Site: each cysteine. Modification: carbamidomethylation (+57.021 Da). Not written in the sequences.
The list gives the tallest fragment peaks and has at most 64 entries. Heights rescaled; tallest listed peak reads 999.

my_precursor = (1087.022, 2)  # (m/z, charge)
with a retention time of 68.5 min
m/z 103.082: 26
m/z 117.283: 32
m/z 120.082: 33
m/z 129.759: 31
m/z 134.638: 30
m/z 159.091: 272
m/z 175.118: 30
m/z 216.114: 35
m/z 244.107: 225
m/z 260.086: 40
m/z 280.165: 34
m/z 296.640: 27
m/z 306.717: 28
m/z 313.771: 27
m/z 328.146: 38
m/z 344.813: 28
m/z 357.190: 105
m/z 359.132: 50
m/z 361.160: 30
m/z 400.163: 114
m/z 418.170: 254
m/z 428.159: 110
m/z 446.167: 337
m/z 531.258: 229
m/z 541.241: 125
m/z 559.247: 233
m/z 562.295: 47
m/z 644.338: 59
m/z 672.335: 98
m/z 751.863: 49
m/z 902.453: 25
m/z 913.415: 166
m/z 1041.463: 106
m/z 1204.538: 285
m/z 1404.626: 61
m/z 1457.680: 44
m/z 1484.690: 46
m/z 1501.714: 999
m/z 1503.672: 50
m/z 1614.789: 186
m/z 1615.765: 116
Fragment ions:
ion	m/z
y(1)	175.118
y(5)	562.295
y(8)	913.415
y(9)	1041.463
y(10)	1204.538
y(13)	1501.714
y(14)	1614.789
b(3)	260.086
b(4)	446.167
b(5)	559.247
b(6)	672.335
y(13)-NH3	1484.690
b(4)-H2O	428.159
b(5)-H2O	541.241
a(4)	418.170
a(5)	531.258
a(6)	644.338
internal GW-CO	216.114
internal GW	244.107
internal GWI	357.190
internal N[Deamidated]GW	359.132
W immonium	159.091
Candidates:
#1 SN[Deamidated]GWILPTVYQGMYNATTR (95%)
Modified residues: deamidation on N2
Calculated monoisotopic mass: 2172.0310 Da
Matched intensity: 83%
Order not fixed by the main ion series: S1-G3, P7-V9, G12-Y14, N15-T18

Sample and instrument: Source organism: Homo sapiens. The sample: run type: fraction series; material: kidney cortex biopsy, pooled; fraction: gel slice 16. Peptides were produced with trypsin as the protease. Instrument for these spectra: Q Exactive HF.